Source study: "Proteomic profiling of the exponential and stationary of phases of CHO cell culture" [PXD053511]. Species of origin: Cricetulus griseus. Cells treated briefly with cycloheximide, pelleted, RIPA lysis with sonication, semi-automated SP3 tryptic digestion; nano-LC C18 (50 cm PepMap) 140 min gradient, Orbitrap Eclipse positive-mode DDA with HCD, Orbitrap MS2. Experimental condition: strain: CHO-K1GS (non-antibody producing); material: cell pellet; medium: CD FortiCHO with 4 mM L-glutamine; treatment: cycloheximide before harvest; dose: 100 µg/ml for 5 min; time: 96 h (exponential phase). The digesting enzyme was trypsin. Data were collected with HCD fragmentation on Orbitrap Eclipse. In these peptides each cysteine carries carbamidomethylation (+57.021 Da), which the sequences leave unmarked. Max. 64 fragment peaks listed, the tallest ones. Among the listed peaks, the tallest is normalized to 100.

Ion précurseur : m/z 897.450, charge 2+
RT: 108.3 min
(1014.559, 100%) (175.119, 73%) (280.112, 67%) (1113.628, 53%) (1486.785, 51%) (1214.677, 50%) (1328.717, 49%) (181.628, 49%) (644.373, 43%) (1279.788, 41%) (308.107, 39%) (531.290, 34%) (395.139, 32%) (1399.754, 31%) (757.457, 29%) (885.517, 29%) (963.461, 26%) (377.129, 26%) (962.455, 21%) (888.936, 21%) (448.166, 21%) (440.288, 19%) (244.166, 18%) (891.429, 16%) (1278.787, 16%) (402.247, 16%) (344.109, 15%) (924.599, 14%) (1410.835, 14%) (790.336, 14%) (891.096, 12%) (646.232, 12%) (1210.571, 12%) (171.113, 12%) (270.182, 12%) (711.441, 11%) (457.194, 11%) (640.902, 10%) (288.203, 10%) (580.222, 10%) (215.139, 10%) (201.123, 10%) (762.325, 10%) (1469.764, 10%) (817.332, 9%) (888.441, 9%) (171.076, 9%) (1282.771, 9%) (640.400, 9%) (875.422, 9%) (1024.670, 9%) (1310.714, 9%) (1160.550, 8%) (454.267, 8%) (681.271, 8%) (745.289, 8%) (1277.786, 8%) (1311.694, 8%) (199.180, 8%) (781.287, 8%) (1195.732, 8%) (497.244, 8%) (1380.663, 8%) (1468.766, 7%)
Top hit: CFSANTVEQIIENLR, 99%
Theoretical neutral mass: 1792.8778 Da; Bond coverage: 13 of 14; Protein: 3-hydroxyisobutyryl-CoA hydrolase (Hibch, A0A8C2M4P8); Location: 270-284; Species: Cricetulus griseus
Fragment annotation: 175.119: y(1); 201.123: int. TV; 280.112: a(2); 288.203: y(2); 308.107: b(2); 377.129: b(3)-H2O; 395.139: b(3); 402.247: y(3); 448.166: b(4)-H2O; 531.290: y(4); 580.222: b(5); 644.373: y(5); 681.271: b(6); 757.457: y(6); 762.325: b(7)-H2O; 885.517: y(7); 888.441: p-H2O 2+; 888.936: p-NH3 2+; 1014.559: y(8); 1113.628: y(9); 1214.677: y(10); 1310.714: y(11)-H2O; 1311.694: y(11)-NH3; 1328.717: y(11); 1399.754: y(12); 1468.766: y(13)-H2O; 1469.764: y(13)-NH3; 1486.785: y(13)